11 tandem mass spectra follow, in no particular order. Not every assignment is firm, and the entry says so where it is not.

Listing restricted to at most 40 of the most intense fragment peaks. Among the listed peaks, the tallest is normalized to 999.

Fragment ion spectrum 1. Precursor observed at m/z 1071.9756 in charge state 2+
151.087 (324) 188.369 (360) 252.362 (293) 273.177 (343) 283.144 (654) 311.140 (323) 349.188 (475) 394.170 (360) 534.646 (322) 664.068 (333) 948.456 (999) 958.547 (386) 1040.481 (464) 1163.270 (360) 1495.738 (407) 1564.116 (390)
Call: YFTEYTM(ox)DKPELMEAMK 0.60; alternatively anything else 0.40
Identified fragments:
ion	m/z
a2	283.144
b2	311.140
y3	349.188
b3-H2O	394.170
y8	948.456

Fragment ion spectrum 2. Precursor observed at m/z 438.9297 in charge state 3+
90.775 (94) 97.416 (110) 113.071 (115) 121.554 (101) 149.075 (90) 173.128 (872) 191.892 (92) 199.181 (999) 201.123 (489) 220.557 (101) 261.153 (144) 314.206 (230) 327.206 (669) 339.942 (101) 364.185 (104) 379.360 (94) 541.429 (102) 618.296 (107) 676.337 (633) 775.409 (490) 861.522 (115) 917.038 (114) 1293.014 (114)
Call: IISLLVSGRDNK 0.90
Chemical formula: C57H103N17O18
Species: Nitrososphaera viennensis
Residues whose order the peaks leave open: I1-S3, S7-D10, N11-K12
Identified fragments:
ion	m/z
int(IS-CO)	173.128
a2	199.181
int(IS)	201.123
y2	261.153
b3	314.206
y6	676.337
y7	775.409

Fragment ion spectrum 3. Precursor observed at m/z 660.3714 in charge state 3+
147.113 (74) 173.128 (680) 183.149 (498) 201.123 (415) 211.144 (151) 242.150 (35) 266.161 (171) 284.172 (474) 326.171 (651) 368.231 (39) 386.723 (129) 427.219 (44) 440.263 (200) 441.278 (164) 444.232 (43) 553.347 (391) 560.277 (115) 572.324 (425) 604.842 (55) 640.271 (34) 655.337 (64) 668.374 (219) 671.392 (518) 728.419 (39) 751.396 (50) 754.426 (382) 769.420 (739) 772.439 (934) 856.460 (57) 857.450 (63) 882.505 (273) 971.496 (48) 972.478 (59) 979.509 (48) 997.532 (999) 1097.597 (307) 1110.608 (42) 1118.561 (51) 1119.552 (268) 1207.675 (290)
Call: KAGLAMVTPIDITDLGVHK 0.99
Chemical formula: C88H151N23O26S
Species: Nitrososphaera viennensis
Residues whose order the peaks leave open: K1-A5, G16-V17
Identified fragments:
ion	m/z
y1	147.113
int(VT-CO)	173.128
int(PI-CO)	183.149
int(VT)	201.123
int(PI)	211.144
int(AGL)	242.150
y2-H2O	266.161
y2	284.172
int(PID)	326.171
b8++	386.723
int(TPID)	427.219
y4	440.263
b5	441.278
y5	553.347
b6	572.324
y6	668.374
b7	671.392
b8-H2O	754.426
y7	769.420
b8	772.439
y8	882.505
y9	997.532
b11	1097.597
y10	1110.608
y11	1207.675

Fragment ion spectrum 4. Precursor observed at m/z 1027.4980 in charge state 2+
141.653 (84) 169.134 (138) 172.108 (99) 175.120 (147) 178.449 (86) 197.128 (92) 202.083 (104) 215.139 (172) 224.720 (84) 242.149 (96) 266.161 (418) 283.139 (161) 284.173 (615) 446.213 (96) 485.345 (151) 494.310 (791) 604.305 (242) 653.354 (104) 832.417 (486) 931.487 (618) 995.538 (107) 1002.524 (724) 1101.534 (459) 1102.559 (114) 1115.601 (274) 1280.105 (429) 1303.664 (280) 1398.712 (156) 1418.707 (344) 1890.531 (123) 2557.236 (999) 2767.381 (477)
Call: FSNSSLDGMLAVEVSNDLR 0.90
Chemical formula: C86H140N24O32S
Species: Nitrososphaera viennensis
Residues whose order the peaks leave open: F1-L6, G8-M9, E13-V14, S15-L18
Identified fragments:
ion	m/z
y1	175.120
y5	604.305
y7	832.417
y8	931.487
y9	1002.524
y10	1115.601
y12	1303.664
y13	1418.707

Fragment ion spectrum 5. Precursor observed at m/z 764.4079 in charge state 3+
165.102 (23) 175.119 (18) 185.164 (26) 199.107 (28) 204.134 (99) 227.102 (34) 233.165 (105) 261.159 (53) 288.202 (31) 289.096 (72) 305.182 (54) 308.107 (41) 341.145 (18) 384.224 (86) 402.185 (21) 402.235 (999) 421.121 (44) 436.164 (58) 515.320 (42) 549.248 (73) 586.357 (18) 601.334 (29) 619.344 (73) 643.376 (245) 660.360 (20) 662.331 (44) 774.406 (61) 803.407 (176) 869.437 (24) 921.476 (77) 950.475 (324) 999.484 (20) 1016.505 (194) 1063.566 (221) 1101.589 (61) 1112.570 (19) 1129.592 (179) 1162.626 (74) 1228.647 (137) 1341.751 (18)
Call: LFKETPENGLVIFC(cam)GAIPTGK 0.99
Chemical formula: C105H167N25O30S
Species: Nitrososphaera viennensis
Residues whose order the peaks leave open: L1-F2, K3-T5, P6-G9, G20-K21
Identified fragments:
ion	m/z
int(TP)	199.107
y2	204.134
int(PE)	227.102
a2	233.165
b2	261.159
int(C(cam)GA)	289.096
y3	305.182
int(FC(cam))	308.107
int(PEN)	341.145
y4-H2O	384.224
y4	402.235
int(FC(cam)GA)	436.164
y5	515.320
y6	586.357
b5-H2O	601.334
b5	619.344
y7	643.376
y8	803.407
y9	950.475
b9-NH3	999.484
b9	1016.505
y10	1063.566
a10	1101.589
b10-NH3	1112.570
b10	1129.592
y11	1162.626
b11	1228.647
b12	1341.751

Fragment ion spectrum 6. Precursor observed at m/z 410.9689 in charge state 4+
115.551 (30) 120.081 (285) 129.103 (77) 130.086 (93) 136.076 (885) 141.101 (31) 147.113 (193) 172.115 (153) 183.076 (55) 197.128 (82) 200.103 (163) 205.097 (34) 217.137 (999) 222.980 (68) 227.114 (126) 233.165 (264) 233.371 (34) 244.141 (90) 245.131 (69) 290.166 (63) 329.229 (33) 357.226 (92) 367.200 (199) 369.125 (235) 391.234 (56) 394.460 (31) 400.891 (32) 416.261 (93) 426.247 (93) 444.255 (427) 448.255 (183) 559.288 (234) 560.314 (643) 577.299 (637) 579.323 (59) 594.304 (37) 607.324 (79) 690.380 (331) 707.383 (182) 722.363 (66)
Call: SRLSYAQLQFYHK 0.99
Chemical formula: C76H113N21O20
Species: Nitrososphaera viennensis
Residues whose order the peaks leave open: S1-R2, A6-L8, F10-H12
Identified fragments:
ion	m/z
imm. F	120.081
y1-H2O	129.103
y1-NH3	130.086
imm. Y	136.076
y1	147.113
b2-NH3	227.114
b2	244.141
a3	329.229
b3	357.226
a4	416.261
b4-H2O	426.247
b4	444.255
a5	579.323
y4	594.304
b5	607.324
y5	722.363

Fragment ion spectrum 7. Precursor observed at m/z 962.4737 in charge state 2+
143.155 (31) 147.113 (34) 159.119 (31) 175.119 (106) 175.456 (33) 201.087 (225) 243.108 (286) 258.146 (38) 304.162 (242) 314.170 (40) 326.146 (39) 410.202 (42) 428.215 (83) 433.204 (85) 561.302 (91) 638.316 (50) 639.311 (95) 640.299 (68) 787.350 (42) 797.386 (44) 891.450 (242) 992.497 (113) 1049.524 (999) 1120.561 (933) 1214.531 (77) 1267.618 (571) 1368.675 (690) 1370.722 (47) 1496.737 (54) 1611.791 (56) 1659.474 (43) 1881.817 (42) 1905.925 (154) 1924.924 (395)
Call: EAINQTFAGTGSSVKEER 0.99
Chemical formula: C80H130N24O31
Species: Nitrososphaera viennensis
Residues whose order the peaks leave open: E1-A2, G11-V14
Identified fragments:
ion	m/z
y1	175.119
b2	201.087
int(NQ)	243.108
int(KE)	258.146
y2	304.162
b3	314.170
b4-H2O	410.202
b4	428.215
y3	433.204
y4	561.302
b6-H2O	639.311
b6-NH3	640.299
y15-NH3++	797.386
y8	891.450
y9	992.497
y10	1049.524
y11	1120.561
y12	1267.618
y13	1368.675
y14	1496.737

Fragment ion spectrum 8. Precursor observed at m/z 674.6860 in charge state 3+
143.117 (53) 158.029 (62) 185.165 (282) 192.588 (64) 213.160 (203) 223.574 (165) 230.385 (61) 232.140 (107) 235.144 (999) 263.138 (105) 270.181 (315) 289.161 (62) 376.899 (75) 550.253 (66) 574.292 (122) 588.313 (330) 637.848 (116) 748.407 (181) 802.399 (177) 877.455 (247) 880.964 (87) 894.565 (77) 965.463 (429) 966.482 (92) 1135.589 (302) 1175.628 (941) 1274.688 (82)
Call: VYSNGNLVGQLEMSLKGGR 0.90
Chemical formula: C86H144N26O28S
Species: Nitrososphaera viennensis
Residues whose order the peaks leave open: V1-Y2, S3-L7, G9-L11, M13-K16, G18-R19
Identified fragments:
ion	m/z
int(LV-CO)	185.165
int(LV)	213.160
y2	232.140
a2	235.144
b2	263.138
int(LVG)	270.181
y3	289.161
y11++	588.313
y12++	637.848
y7	748.407
y8	877.455
y11	1175.628
y12	1274.688

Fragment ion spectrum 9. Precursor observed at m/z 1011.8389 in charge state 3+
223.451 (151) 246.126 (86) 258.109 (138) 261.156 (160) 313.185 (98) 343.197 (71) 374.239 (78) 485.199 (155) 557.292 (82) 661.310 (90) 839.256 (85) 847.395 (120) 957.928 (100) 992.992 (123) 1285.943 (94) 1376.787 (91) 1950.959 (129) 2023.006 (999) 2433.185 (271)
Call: AGGTNTVADAIISDDSGSIKLSLWGDDINK 0.60; alternatively anything else 0.40
Identified fragments:
ion	m/z
int(ADA)	258.109
y2	261.156
y3	374.239
b6-NH3	485.199
y6	661.310
y7	847.395

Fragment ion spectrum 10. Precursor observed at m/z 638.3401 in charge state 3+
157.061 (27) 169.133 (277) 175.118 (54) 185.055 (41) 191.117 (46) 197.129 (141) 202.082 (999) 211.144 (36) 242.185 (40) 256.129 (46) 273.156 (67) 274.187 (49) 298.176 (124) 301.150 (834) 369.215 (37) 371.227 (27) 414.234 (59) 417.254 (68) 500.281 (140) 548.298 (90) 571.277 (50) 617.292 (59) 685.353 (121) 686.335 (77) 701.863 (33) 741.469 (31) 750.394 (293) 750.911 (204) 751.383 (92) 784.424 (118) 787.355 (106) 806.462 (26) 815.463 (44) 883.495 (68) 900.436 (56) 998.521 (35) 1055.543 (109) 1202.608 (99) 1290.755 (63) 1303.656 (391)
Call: SNVIPVTFGDVVHMGGRK 0.99
Chemical formula: C84H137N25O24S
Species: Nitrososphaera viennensis
Residues whose order the peaks leave open: S1-N2, G15-K18
Identified fragments:
ion	m/z
int(PV-CO)	169.133
b2-NH3	185.055
int(PV)	197.129
b2	202.082
int(IP)	211.144
a3	273.156
int(PVT)	298.176
b3	301.150
b4	414.234
y4	417.254
y5	548.298
int(PVTFGD)	617.292
y6	685.353
y13++	701.863
y14++	750.394
y7	784.424
y8	883.495
y9	998.521
y10	1055.543
y11	1202.608
y12	1303.656

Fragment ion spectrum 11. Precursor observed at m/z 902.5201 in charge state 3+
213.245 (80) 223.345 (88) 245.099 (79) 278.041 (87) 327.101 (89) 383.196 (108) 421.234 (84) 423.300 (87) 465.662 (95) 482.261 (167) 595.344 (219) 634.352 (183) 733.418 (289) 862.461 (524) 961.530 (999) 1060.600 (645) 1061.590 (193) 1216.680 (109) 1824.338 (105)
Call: IGDPVLITGKLPDVAGVVVEVTALSSR 0.90
Chemical formula: C121H209N31O38
Species: Nitrososphaera viennensis
Residues whose order the peaks leave open: I1-P4, I7-A15, G16-V17, T22-R27
Identified fragments:
ion	m/z
b4	383.196
b5	482.261
b6	595.344
y6	634.352
y7	733.418
y8	862.461
y9	961.530
y10	1060.600
y12	1216.680

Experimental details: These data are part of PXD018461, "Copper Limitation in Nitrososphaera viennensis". Origin (species): Nitrososphaera viennensis EN76. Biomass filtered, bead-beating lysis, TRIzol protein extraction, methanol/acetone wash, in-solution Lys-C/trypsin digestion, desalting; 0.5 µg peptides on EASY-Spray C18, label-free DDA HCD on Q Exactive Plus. Digested with trypsin. Instrument of acquisition: Q Exactive Plus. Where isotope peaks gave a fragment's charge, it was converted to its singly charged m/z.